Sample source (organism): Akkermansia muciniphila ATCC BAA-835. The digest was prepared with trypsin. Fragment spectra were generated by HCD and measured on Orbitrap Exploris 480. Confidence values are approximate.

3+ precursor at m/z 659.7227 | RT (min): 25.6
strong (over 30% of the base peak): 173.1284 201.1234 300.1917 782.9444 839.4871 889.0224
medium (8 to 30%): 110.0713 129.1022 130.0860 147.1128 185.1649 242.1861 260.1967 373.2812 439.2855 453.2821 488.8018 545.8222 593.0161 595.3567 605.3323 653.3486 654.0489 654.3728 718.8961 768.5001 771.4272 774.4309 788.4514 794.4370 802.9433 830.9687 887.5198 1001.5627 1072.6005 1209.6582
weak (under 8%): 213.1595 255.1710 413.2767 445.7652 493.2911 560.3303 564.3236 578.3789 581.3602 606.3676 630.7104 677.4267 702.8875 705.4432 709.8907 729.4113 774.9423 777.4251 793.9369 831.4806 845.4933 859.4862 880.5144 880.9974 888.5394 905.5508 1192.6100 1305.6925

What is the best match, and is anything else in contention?
SLVIKNLHANVQGTEILK
Estimated confidence: 99%
Runners-up: -

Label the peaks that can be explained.
110.0713 Imm-H, 129.1022 y1-H2O, 130.0860 y1-NH3, 147.1128 y1, 173.1284 a2, 185.1649 internal LV-CO, 201.1234 b2, 213.1595 internal LV, 242.1861 y2-H2O, 260.1967 y2, 300.1917 b3, 373.2812 y3, 413.2767 b4, 453.2821 b8²⁺, 488.8018 b9²⁺, 493.2911 internal KNLH, 545.8222 b10²⁺, 593.0161 y16³⁺, 595.3567 b11²⁺, 605.3323 y11²⁺, 630.7104 y17³⁺, 654.0489 precursor-NH3³⁺, 709.8907 y13-H2O²⁺, 718.8961 y13²⁺, 729.4113 b14-H2O²⁺, 768.5001 b7, 771.4272 y7-NH3, 774.4309 y14-NH3²⁺, 782.9444 y14²⁺, 788.4514 y7, 793.9369 b15-H2O²⁺, 794.4370 b15-H2O²⁺ M+1, 802.9433 b15²⁺, 830.9687 y15-NH3²⁺, 839.4871 y15²⁺, 859.4862 b16²⁺, 880.5144 y16-NH3²⁺, 887.5198 y8, 889.0224 y16²⁺, 905.5508 b8, 1001.5627 y9, 1072.6005 y10, 1209.6582 y11